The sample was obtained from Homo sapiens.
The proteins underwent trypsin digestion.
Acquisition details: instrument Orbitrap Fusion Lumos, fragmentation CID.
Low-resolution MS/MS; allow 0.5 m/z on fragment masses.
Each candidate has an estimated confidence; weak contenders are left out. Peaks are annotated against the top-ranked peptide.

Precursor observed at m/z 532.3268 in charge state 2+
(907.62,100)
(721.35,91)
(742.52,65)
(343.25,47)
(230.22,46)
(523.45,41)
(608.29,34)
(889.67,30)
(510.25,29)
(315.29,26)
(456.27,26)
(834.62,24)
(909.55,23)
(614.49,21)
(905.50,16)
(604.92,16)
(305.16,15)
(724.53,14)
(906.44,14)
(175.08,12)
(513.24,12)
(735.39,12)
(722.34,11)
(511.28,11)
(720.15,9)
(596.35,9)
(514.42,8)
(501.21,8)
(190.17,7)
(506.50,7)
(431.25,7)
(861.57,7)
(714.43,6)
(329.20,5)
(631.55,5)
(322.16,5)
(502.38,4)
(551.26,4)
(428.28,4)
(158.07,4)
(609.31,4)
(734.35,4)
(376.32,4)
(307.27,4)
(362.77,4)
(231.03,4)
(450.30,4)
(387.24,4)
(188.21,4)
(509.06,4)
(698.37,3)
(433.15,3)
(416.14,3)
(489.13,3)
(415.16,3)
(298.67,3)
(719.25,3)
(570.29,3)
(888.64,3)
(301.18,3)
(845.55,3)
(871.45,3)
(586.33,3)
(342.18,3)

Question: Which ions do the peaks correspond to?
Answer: y1 +R = 175.08, y2 +F = 322.16, y3 +Q = 450.30, y4 +T = 551.26, y5 +G = 608.29, y6 +I = 721.35, b1 +(tmt)-I = 343.25, b2 +I = 456.27, b3 +G = 513.24, b4 +T = 614.49, b5 +Q = 742.52, y1-NH3 = 158.07, y3-NH3 = 433.15, b4-H2O = 596.35, b5-H2O = 724.53, b6-H2O = 871.45, a1 = 315.29, a2 = 428.28, a5 = 714.43, a6 = 861.57, y2-NH3 or y5(2+) = 305.16, precursor-H2O(2+) = 523.45, y5 M+1 = 609.31, y6 M+1 = 722.34

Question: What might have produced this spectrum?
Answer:
* (tmt)-IIGTQFR, 99%

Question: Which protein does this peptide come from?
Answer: Myeloperoxidase (MPO, P05164), residues 664 to 670.